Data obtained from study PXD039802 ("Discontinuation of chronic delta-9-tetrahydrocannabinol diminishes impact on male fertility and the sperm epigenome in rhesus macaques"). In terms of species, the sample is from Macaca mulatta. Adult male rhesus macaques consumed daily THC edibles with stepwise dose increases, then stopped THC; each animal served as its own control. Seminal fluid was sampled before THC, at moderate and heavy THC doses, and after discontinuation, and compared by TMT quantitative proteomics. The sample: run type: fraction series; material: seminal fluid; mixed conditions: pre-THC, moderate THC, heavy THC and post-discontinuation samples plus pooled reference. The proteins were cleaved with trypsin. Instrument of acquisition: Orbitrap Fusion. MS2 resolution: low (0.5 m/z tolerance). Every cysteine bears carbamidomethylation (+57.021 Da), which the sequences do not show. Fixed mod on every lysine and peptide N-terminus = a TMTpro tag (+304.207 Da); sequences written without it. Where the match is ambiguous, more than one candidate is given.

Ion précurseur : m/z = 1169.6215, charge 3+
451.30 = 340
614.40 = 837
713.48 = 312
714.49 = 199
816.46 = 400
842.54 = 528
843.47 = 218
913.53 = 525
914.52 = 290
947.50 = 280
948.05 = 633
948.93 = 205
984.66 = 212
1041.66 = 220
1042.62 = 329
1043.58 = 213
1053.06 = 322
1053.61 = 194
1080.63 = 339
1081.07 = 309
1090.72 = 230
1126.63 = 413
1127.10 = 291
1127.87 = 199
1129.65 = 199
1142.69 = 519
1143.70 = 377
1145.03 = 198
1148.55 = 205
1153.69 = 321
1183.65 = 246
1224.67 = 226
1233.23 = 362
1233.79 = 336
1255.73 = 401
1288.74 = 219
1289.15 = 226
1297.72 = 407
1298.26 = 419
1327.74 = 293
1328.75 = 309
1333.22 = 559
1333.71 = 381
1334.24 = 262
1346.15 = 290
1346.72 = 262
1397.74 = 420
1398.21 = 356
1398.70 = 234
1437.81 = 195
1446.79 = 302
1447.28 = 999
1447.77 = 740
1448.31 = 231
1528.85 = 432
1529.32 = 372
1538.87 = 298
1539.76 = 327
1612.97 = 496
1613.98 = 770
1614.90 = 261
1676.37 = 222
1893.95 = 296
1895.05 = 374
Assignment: LFNHPESPTPN[+0.9840]PEEPLFLTQAEVYK
Match confidence: 90%
Lower-ranked matches: -
Modified residues: deamidation on N11; Elemental formula: C150[13C]14H246N32[15N]4O48; Theoretical neutral mass: 3505.8266 Da; Error: +4.6 ppm; Share of listed intensity explained: 57%; Bond coverage: 14 of 24; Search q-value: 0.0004; Stretches of unproven order: L1-H4, P5-E6, P8-T9, P10-N11, P12-E14, P15-L16, Q20-A21
Interpreted peaks: 451.30 = y1 +K; 614.40 = y2 +Y; 713.48 = y3 +V; 842.54 = y4 +E; 1041.66 = y6 +QA; 1142.69 = y7 +T; 1255.73 = y8 +L; 1612.97 = y11 +PLF; 984.66 = y14^2+ +PEE; 1090.72 = y16^2+ +PN[+0.9840]; 1233.23 = y19^2+ +SPT; 1346.15 = y21^2+ +PE; 816.46 = b4; 1042.62 = b6 +PE; 1129.65 = b7 +S; 1327.74 = b9 +PT; 1539.76 = b11 +PN[+0.9840]; 1895.05 = b14 +PEE; 948.05 = b14^2+; 1053.06 = b16^2+ +PL; 1126.63 = b17^2+ +F; 1233.79 = b19^2+ +LT; 1333.22 = b21^2+ +QA; 1397.74 = b22^2+ +E; 1447.28 = b23^2+ +V; 1528.85 = b24^2+ +Y; 913.53 = y5 or b5; 1288.74 = b20-18^2+ or y20-18^2+; 1297.72 = y20^2+ or b20^2+; 843.47 = y4 isotope; 1043.58 = b6 isotope; 1143.70 = y7 isotope